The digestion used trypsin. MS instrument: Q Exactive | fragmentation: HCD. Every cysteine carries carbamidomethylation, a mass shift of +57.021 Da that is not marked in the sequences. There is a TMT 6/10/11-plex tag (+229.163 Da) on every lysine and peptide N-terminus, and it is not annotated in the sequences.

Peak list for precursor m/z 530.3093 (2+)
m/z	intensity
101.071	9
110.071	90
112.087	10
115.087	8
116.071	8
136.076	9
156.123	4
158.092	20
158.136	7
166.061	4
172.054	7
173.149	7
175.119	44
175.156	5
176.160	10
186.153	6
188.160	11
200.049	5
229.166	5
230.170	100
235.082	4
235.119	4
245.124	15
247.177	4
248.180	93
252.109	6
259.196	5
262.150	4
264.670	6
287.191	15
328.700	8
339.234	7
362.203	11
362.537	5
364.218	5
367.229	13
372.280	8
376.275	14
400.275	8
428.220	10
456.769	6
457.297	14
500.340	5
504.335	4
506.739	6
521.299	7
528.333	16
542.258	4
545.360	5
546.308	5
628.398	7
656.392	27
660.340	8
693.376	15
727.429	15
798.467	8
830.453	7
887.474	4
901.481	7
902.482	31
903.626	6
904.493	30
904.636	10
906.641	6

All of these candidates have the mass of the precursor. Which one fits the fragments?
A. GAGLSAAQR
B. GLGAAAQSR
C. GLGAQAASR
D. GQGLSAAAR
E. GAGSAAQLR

C, namely GLGAQAASR.

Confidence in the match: confident, 99%
What each peak is: 230.170 -> intact tag; 175.119 -> y1; 656.392 -> b5; 158.092 -> y1-NH3; 528.333 -> b4; 727.429 -> b6; 287.191 -> b1; 245.124 -> y2-NH3; 457.297 -> b3; 112.087 -> R-NH3 immonium; 101.071 -> Q immonium; 372.280 -> a2; 798.467 -> b7; 660.340 -> y7; 400.275 -> b2; 521.299 -> prec-H2O++; 628.398 -> a5; 259.196 -> a1; 500.340 -> a4; 262.150 -> y2